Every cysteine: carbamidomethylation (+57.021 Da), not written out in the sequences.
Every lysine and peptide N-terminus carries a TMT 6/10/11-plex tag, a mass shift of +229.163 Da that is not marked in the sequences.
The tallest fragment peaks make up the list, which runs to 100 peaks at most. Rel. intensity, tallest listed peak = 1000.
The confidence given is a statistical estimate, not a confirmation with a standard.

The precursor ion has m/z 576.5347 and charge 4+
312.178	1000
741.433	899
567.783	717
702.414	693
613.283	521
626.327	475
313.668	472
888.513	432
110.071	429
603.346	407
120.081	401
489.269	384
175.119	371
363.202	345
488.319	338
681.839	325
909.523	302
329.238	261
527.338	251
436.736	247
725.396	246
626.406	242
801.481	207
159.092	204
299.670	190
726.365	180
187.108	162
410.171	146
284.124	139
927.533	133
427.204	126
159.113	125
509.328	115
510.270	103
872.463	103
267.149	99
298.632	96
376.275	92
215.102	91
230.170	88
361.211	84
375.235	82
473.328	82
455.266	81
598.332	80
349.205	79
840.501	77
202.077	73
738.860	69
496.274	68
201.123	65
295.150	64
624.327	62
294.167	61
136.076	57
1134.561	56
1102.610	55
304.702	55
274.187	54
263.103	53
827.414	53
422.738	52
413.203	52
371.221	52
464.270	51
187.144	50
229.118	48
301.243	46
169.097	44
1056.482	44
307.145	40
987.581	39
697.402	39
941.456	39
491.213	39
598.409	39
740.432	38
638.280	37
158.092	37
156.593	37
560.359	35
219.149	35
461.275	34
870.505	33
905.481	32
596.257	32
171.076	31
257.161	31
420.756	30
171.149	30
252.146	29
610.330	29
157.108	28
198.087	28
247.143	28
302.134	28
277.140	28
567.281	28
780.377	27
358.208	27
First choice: MQHVFFDLDNTLWDHR
Confidence: 99%
PTMs: only the fixed ones; Molecular formula: C102[13C]4H152N27[15N]O28S; Mass error: -2.6 ppm; Cleavages seen: 15 of 15; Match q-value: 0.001; Observed mass: 2302.110 Da; Stretches of unproven order: none
Identified fragments: 175.119 [y1]; 312.178 [y2]; 156.593 [y2^2]; 427.204 [y3]; 613.283 [y4]; 307.145 [y4^2]; 726.365 [y5]; 827.414 [y6]; 941.456 [y7]; 1056.482 [y8]; 361.211 [b1]; 489.269 [b2]; 626.327 [b3]; 313.668 [b3^2]; 725.396 [b4]; 363.202 [b4^2]; 872.463 [b5]; 436.736 [b5^2]; 510.270 [b6^2]; 1134.561 [b7]; 567.783 [b7^2]; 624.327 [b8^2]; 681.839 [b9^2]; 738.860 [b10^2]; 157.108 [y1-H2O]; 158.092 [y1-NH3]; 294.167 [y2-H2O]; 295.150 [y2-NH3]; 596.257 [y4-NH3]; 298.632 [y4-NH3^2]; 780.377 [b11-H2O^2]; 461.275 [a2]; 598.332 [a3]; 697.402 [a4]; 201.123 [internal DL-CO]; 219.149 [internal VF-CO]; 229.118 [internal DL]; 247.143 [internal VF]; 263.103 [internal FD]; 410.171 [internal FFD]; 491.213 [internal FDLD]; 110.071 [imm(H)]; 120.081 [imm(F)]; 159.092 [imm(W)]; 230.170 [intact tag]

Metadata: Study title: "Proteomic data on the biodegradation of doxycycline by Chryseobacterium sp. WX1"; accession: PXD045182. Derived from Chryseobacterium sp. P567. Experimental condition: strain: WX1; material: cells; time: 24 h; medium: doxycycline degradation medium. Digested with trypsin. Instrument: Orbitrap Exploris 480, HCD.